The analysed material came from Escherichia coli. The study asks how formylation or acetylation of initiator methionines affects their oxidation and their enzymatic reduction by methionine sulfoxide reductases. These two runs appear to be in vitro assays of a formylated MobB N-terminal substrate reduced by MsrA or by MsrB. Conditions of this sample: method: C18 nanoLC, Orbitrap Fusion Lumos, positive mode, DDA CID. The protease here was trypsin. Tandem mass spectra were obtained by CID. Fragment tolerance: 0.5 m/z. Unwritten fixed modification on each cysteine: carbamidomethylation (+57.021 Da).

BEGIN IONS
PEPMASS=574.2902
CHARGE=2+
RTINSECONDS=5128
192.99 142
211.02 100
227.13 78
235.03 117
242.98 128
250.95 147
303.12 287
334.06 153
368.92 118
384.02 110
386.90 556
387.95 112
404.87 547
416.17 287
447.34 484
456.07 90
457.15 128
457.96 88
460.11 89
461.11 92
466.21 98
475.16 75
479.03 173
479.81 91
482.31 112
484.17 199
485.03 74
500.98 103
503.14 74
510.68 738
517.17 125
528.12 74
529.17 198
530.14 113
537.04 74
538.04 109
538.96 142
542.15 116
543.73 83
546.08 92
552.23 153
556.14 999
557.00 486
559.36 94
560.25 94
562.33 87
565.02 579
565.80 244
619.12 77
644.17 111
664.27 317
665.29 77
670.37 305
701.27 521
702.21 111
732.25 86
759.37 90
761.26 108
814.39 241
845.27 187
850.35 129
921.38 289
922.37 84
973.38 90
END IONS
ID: W[Dioxidation]DLGDIIGAR (prob. 90%)
Elemental formula: C50H78N14O17
Intensity explained: 24%
Species: Escherichia coli
Residues the ladder does not order: W1-D2, G8-A9
Fragment annotation:
  303.12 y3+
  334.06 b2+
  416.17 y4+
  529.17 y5+
  565.02 prec-H2O++
  619.12 b5+
  644.17 y6+
  701.27 y7+
  702.21 y7+ M+1
  732.25 b6+
  814.39 y8+
  845.27 b7+
  973.38 b9+